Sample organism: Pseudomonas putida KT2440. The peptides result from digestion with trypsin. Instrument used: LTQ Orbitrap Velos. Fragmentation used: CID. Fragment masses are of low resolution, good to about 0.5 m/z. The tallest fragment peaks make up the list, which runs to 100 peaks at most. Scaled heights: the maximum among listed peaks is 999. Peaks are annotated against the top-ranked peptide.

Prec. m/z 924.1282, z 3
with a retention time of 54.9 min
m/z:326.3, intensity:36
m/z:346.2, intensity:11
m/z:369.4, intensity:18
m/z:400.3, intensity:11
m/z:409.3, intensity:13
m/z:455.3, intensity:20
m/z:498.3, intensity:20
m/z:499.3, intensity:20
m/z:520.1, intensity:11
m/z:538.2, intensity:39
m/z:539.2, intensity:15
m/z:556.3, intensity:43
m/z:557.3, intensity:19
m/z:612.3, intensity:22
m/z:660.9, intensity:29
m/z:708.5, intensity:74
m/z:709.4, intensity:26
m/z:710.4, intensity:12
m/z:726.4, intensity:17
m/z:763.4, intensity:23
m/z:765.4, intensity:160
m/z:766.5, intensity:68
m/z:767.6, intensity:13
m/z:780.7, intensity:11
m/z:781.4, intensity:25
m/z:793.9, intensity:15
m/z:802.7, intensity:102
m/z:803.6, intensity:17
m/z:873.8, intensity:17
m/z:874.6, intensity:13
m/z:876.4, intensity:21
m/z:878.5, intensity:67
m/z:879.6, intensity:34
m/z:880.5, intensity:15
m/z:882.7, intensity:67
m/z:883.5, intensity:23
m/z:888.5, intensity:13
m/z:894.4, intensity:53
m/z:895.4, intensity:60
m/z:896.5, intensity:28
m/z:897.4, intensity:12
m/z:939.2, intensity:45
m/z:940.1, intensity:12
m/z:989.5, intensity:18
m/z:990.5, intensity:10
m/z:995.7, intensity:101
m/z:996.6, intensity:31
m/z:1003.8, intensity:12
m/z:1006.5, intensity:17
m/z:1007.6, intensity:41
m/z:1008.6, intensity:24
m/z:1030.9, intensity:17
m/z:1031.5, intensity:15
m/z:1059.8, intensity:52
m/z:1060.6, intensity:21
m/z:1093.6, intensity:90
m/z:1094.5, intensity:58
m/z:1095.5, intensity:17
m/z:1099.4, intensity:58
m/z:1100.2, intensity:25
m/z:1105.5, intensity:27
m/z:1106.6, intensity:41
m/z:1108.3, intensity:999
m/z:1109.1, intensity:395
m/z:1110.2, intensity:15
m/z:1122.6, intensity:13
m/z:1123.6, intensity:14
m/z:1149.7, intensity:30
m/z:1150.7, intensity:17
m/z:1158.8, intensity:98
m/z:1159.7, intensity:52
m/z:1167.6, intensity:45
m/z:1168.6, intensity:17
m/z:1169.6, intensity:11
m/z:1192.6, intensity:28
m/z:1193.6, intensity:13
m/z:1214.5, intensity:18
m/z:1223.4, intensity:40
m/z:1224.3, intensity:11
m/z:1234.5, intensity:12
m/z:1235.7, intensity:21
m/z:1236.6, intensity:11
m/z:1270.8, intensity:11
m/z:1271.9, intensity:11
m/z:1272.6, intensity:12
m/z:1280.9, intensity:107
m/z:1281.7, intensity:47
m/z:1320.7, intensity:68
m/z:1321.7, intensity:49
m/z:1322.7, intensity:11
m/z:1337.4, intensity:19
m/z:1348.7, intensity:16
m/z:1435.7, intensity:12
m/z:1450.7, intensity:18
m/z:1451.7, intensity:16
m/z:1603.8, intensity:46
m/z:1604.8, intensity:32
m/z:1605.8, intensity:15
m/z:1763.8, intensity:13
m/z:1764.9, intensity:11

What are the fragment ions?
mz,ion
326.3,b3
498.3,y4
538.2,b5-H2O
539.2,b5-H2O+i
556.3,b5
557.3,b5+i
660.9,y13^2
708.5,y6
763.4,b8-H2O
765.4,y7
766.5,y7+i
781.4,b8
802.7,y16^2
876.4,b9-H2O
878.5,y8
879.6,y8+i
882.7,y17^2
894.4,b9
939.2,y18^2
995.7,y19^2
1007.6,b10
1008.6,b10+i
1059.8,y21^2
1093.6,y10
1094.5,y10+i
1108.3,y22^2
1158.8,y23^2
1167.6,b11
1168.6,b11+i
1223.4,y24^2
1280.9,y25^2
1320.7,y13
1321.7,y13+i
1450.7,b14
1451.7,b14+i
1603.8,y16
1604.8,y16+i

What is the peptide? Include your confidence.
PLDETPGAILC[Carbamidomethyl]PADGAVSQLGPIEHGR
Assignment confidence: very strong
Alternative assignments: n/a

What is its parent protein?
Phosphatidylserine decarboxylase proenzyme (psd, Q88DB9), residues 77 to 103.

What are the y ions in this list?
y4, y6, y7, y8, y10, y13, y16, y17, y18, y19, y21, y22, y23, y24 and y25.

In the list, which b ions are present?
b3, b5, b8, b9, b10, b11 and b14.